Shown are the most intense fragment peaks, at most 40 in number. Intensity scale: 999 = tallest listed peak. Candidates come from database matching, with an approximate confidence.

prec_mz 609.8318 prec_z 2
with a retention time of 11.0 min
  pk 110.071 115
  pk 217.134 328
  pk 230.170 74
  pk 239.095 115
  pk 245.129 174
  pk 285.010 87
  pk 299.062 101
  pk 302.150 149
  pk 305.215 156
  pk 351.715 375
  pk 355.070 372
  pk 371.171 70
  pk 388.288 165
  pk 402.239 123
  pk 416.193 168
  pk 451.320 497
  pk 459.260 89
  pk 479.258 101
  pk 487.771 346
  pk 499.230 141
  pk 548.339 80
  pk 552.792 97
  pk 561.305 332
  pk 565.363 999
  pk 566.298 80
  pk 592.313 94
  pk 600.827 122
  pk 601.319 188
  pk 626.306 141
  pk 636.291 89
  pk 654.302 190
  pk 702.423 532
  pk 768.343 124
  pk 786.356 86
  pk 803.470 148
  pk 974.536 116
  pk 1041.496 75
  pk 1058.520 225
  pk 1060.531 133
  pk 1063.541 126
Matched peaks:
- y1, 451.320
- y2, 565.363
- y3, 702.423
- y4, 803.470
- y4 2+, 402.239
- y5 2+, 459.260
- y6, 974.536
- y6 2+, 487.771
- y7 2+, 561.305
- b2, 245.129
- b3, 302.150
- b4, 416.193
- b6, 654.302
- b7, 768.343
- y2-NH3, 548.339
- y6-NH3 2+, 479.258
- y7-NH3 2+, 552.792
- b5-H2O, 499.230
- b6-H2O, 636.291
- a2, 217.134
- a6, 626.306
- precursor-H2O 2+, 600.827
- precursor-NH3 2+, 601.319
- imm(H), 110.071
- tag ion, 305.215
Leading candidate: PFGNTHNK(+304.21) (very high)
Chemical formula: C48[13C]7H84N14[15N]2O15
Calculated monoisotopic mass: 1217.6478 Da
Precursor mass error: +1.1 ppm
Intensity explained: 72%
Bond coverage: 7 of 7
Protein: Creatine kinase M-type (Ckm, P07310)
Residues: 2-9
Taxon: Mus musculus

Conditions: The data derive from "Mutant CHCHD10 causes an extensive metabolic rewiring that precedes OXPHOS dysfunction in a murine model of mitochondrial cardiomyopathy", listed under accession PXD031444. Derived from Mus musculus. Sample conditions: material: heart. Protein digestion was performed with trypsin. MS/MS on Orbitrap Fusion Lumos, fragmentation by HCD.